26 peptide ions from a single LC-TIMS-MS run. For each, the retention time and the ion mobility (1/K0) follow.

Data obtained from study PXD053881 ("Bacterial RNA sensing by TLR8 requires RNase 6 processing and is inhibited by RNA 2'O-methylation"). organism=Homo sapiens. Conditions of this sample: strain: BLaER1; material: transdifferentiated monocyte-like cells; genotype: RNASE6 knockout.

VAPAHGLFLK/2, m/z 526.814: 29.5 min, 1/K0 0.885
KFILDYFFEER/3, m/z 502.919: 84.8 min, 1/K0 0.777
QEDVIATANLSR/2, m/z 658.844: 36.3 min, 1/K0 0.944
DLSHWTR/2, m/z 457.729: 19.2 min, 1/K0 0.818
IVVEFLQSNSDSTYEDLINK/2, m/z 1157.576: 82.1 min, 1/K0 1.281
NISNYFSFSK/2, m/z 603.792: 62.7 min, 1/K0 0.892
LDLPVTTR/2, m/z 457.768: 40.3 min, 1/K0 0.816
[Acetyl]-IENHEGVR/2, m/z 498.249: 9.2 min, 1/K0 0.825
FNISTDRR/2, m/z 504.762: 12.8 min, 1/K0 0.843
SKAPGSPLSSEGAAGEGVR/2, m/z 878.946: 19.3 min, 1/K0 1.065
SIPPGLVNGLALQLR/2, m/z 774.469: 80.6 min, 1/K0 1.037
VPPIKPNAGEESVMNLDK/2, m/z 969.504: 47.8 min, 1/K0 1.165
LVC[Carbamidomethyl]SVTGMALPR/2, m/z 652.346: 54.5 min, 1/K0 0.990
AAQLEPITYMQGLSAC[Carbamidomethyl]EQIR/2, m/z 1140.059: 78.9 min, 1/K0 1.229
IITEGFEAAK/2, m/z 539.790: 32.8 min, 1/K0 0.847
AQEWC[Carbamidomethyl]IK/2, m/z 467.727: 24.8 min, 1/K0 0.801
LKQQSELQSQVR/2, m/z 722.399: 10.6 min, 1/K0 1.000
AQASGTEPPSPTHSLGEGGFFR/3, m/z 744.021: 51.5 min, 1/K0 0.884
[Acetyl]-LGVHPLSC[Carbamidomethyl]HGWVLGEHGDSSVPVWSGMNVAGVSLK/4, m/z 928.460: 83.3 min, 1/K0 0.982
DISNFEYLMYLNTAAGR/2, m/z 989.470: 88.0 min, 1/K0 1.135
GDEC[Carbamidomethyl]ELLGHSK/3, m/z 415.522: 14.9 min, 1/K0 0.720
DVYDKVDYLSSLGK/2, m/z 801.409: 64.6 min, 1/K0 1.022
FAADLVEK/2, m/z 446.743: 30.5 min, 1/K0 0.781
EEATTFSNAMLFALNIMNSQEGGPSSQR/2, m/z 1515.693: 94.5 min, 1/K0 1.426
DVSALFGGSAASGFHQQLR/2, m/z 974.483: 68.2 min, 1/K0 1.254
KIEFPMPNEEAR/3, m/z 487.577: 44.5 min, 1/K0 0.796